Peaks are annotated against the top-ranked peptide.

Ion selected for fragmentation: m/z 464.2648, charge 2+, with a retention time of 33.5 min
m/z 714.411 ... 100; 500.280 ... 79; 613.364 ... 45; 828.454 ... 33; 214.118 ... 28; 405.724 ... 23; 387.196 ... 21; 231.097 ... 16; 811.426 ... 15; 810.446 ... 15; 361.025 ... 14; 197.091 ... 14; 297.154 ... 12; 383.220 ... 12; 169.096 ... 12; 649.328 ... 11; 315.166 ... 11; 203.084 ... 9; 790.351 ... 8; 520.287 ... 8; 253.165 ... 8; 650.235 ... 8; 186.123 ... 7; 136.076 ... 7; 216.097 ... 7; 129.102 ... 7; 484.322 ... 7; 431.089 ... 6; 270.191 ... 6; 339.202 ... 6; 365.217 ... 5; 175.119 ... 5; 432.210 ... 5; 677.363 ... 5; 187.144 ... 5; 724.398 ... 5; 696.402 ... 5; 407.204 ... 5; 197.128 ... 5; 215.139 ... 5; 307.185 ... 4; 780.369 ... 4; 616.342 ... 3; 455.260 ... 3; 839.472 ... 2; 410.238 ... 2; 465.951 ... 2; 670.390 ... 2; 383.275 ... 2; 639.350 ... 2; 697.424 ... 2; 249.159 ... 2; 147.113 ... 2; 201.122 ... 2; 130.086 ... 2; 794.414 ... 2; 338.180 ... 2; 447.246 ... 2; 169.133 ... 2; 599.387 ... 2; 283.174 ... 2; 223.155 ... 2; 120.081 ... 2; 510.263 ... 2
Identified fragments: 231.097: y2+ +PD, 387.196: y3+ +R, 500.280: y4+ +I, 613.364: y5+ +L, 307.185: y5++, 714.411: y6+ +T, 828.454: y7+ +N, 214.118: b2+ +VN, 315.166: b3+ +T, 696.402: y6-H2O+, 810.446: y7-H2O+, 811.426: y7-NH3+, 405.724: y7-H2O++, 197.091: b2-NH3+, 297.154: b3-H2O+, 410.238: b4-H2O+, 186.123: a2+, 455.260: p-H2O++, 187.144: TL-CO internal, 197.128: TL-H2O internal, 215.139: TL internal, 216.097: NT internal, 270.191: IR internal, 383.275: LIR internal, 484.322: TLIR internal
Proposed sequence: VNTLIRPD
Probability: 0.99
PTMs: none
Chemical formula: C40H70N12O13
Monoisotopic mass: 926.5185 Da
Error: -3.8 ppm
Bond coverage: 6 of 7
Protein: Large ribosomal subunit protein uL23 (RPL23A, P62750)
Location: 124-131
Organism: Homo sapiens
Observed mass: 926.515 Da
Probably co-isolated: M(+15.99)MEIMTR (2+, m/z 464.21): 175.119: y1+, 407.204: y3+, 520.287: y4+, 649.328: y5+, 780.369: y6+

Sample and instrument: Sample origin: Homo sapiens. Peptide fragmentation: HCD.